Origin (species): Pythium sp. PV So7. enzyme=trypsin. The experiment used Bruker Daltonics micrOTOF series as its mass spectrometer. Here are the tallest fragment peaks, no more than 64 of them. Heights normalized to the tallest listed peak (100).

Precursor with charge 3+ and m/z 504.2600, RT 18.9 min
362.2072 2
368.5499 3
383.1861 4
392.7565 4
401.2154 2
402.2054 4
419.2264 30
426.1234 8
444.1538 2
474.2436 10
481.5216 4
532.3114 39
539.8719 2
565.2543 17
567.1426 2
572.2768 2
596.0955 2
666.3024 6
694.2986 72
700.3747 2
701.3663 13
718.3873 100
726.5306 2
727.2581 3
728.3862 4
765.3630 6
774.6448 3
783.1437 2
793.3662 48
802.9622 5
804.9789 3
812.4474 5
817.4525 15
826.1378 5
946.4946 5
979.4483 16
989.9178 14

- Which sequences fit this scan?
  HIGPC[+57.0215]EVWLGNTK, 0.99

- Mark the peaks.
  362.21 = y3; 401.22 = y4-H2O; 402.21 = y4-NH3; 419.23 = y4; 444.15 = GPC[+57.0215]E internal; 532.31 = y5; 565.25 = b5; 666.30 = a6; 694.30 = b6; 700.37 = y6-H2O; 701.37 = y6-NH3; 718.39 = y6; 793.37 = b7; 817.45 = y7; 946.49 = y8; 979.45 = b8

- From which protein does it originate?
  Chitin-binding type-4 domain-containing protein (P43SY_011244, A0AAD5L643, Pythium insidiosum), residues 97 to 109.

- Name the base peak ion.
  Peak at m/z 718.3873, assigned y6: the last 6 residues (WLGNTK), charge 1+.